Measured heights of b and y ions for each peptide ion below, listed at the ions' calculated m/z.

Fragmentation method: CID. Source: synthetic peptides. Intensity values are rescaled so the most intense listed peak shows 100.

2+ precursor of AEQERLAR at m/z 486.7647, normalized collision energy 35
#1 175.119, 45 y1
#2 201.087, 29 b2
#3 246.156, 18 y2
#4 258.174, 29 y4²⁺
#5 307.648, 10 b5²⁺
#6 322.696, 11 y5²⁺
#7 329.146, 21 b3
#8 359.240, 31 y3
#9 386.725, 100 y6²⁺
#10 399.709, 8 b7²⁺
#11 451.246, 40 y7²⁺
#12 458.188, 24 b4
#13 515.341, 18 y4
#14 614.289, 24 b5
#15 644.384, 16 y5
#16 727.373, 6 b6
#17 772.442, 13 y6
#18 798.410, 40 b7

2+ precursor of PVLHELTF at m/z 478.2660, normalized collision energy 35
#1 166.086, 69 y1
#2 197.128, 10 b2
#3 267.134, 57 y2
#4 288.661, 4 b5²⁺
#5 310.213, 2 b3
#6 345.203, 27 b6²⁺
#7 380.218, 4 y3
#8 395.727, 100 b7²⁺
#9 429.740, 3 y7²⁺
#10 447.271, 19 b4
#11 509.261, 4 y4
#12 576.314, 18 b5
#13 646.320, 4 y5
#14 689.398, 77 b6
#15 759.404, 21 y6
#16 790.446, 95 b7
#17 858.472, 3 y7

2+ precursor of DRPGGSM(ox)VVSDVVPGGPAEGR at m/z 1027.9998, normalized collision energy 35
#1 586.294, 1 y6
#2 740.369, 11 y8
#3 839.437, 3 y9
#4 892.436, 2 y19²⁺
#5 915.435, 1 b9
#6 938.505, 100 y10
#7 940.944, 2 b20²⁺
#8 970.486, 72 y20²⁺
#9 1002.467, 3 b10
#10 1053.532, 18 y11
#11 1117.494, 18 b11
#12 1140.564, 2 y12
#13 1216.563, 1 b12
#14 1239.633, 1 y13
#15 1315.631, 8 b13
#16 1686.812, 1 y18
#17 1783.864, 2 y19
#18 1823.859, 3 b19

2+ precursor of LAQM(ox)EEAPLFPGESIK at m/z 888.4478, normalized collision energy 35
#1 313.187, 1 b3
#2 347.229, 3 y3
#3 460.222, 2 b4
#4 476.271, 1 y4
#5 533.293, 2 y5
#6 589.265, 4 b5
#7 630.346, 100 y6
#8 718.308, 10 b6
#9 777.414, 19 y7
#10 789.345, 42 b7
#11 796.387, 10 y14²⁺
#12 987.551, 93 y9
#13 999.482, 16 b9
#14 1058.588, 25 y10
#15 1146.550, 71 b10
#16 1187.631, 11 y11
#17 1243.603, 1 b11
#18 1316.673, 7 y12
#19 1429.667, 2 b13
#20 1463.709, 5 y13
#21 1629.783, 2 b15